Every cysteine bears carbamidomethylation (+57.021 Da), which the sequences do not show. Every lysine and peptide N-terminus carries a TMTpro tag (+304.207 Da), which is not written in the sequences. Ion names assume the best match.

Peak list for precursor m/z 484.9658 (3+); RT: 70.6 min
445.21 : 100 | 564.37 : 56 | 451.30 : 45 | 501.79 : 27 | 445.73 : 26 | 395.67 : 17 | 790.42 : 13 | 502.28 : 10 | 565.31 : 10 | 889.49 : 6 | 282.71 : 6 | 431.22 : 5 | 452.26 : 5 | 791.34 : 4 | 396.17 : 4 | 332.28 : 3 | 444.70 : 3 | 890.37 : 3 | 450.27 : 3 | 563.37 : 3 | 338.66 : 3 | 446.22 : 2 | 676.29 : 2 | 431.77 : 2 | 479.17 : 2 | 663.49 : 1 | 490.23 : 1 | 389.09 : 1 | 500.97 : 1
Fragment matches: 282.71 -> y2++, 332.28 -> y3++, 338.66 -> b4++, 395.67 -> b5++, 445.21 -> b6++, 451.30 -> y1, 452.26 -> y1 iso1, 490.23 -> b3, 501.79 -> b7++, 564.37 -> y2, 565.31 -> y2 iso1, 663.49 -> y3, 676.29 -> b4, 790.42 -> b5, 791.34 -> b5 iso1, 889.49 -> b6, 890.37 -> b6 iso1
Top hit: GAGWNVIK
ID confidence: 0.99
Mods: only the fixed ones | Error: +0.7 ppm | Intensity explained: 83% | Bonds covered: 5 of 7 | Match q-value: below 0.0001 | Observed mass: 1451.876 Da | Stretches of unproven order: G1-G3

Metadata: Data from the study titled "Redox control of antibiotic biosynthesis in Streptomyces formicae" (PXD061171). Organism of origin: Streptomyces formicae. Experimental condition: material: whole-cell biomass; medium: SFM agar; time: 5 days growth. The digestion used trypsin. Which instrument and fragmentation? Orbitrap Eclipse and CID. The fragment scans are low resolution (about ±0.5 m/z).